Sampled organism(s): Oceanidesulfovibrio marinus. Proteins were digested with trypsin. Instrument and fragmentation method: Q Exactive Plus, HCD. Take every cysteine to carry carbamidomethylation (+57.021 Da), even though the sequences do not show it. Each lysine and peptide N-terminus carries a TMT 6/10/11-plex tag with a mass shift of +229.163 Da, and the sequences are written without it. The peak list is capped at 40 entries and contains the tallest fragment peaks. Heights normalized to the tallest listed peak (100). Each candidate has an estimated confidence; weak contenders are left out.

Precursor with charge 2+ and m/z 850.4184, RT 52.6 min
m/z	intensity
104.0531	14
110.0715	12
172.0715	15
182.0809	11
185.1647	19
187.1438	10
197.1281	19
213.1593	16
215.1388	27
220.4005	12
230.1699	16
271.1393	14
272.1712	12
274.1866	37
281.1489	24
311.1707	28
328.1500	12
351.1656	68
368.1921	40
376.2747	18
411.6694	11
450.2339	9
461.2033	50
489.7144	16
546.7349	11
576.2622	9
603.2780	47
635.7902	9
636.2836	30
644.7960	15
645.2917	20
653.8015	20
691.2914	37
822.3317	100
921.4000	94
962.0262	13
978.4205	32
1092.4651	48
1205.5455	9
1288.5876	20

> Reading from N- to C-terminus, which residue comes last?
Y (tyrosine).

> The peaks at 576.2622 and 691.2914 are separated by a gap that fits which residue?
The gap comes to 115.0292. The residue that fits is aspartate (D), residue mass 115.0269.

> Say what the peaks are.
immonium M 104.0531
y1 182.0809
tag ion 230.1699
internal-VGN 271.1393
y2 281.1489
b3 576.2622
b4 691.2914
b5 822.3317
b6 921.4000
b7 978.4205
b8 1092.4651
b9 1205.5455
b10-H2O 1288.5876

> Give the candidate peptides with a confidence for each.
ACDDMVGNLTLVY
Chance of being right: 0.99

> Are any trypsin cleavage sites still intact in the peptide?
Zero.

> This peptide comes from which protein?
ATP synthase gamma chain (atpG, A0A6P1ZK43), residues 259 to 271.